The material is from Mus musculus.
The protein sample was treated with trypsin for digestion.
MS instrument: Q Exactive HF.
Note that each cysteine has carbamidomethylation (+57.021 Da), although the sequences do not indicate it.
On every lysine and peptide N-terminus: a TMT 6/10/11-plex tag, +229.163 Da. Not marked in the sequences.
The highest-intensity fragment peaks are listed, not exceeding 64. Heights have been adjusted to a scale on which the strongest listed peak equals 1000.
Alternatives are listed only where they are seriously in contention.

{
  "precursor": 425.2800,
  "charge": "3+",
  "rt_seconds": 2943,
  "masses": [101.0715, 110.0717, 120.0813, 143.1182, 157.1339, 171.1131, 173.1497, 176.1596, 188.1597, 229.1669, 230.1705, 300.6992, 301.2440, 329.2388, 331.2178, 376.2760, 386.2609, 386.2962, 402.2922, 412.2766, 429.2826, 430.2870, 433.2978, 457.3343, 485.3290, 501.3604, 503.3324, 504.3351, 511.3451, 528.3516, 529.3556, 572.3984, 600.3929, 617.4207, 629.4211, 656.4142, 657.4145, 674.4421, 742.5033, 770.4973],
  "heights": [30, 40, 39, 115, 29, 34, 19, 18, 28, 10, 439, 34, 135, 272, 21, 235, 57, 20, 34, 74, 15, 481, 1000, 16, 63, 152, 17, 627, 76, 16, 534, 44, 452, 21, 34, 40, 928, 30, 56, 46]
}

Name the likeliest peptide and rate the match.
VTVAGLAGK (very high)

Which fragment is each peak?
143.1182: internal VA-CO
171.1131: internal VA
230.1705: whole tag
300.6992: y4-NH3²⁺
301.2440: a1
329.2388: b1
376.2760: y1
402.2922: a2
412.2766: b2-H2O
430.2870: b2
433.2978: y2
501.3604: a3
504.3351: y3
511.3451: b3-H2O
529.3556: b3
572.3984: a4
600.3929: b4
617.4207: y4
629.4211: a5
657.4145: b5
674.4421: y5
742.5033: a6
770.4973: b6

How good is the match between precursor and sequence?
The mass error is +0.8 ppm, as the calculated m/z is 425.2796.

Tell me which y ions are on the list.
y1, y2, y3, y4 and y5.

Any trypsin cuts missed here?
There are none.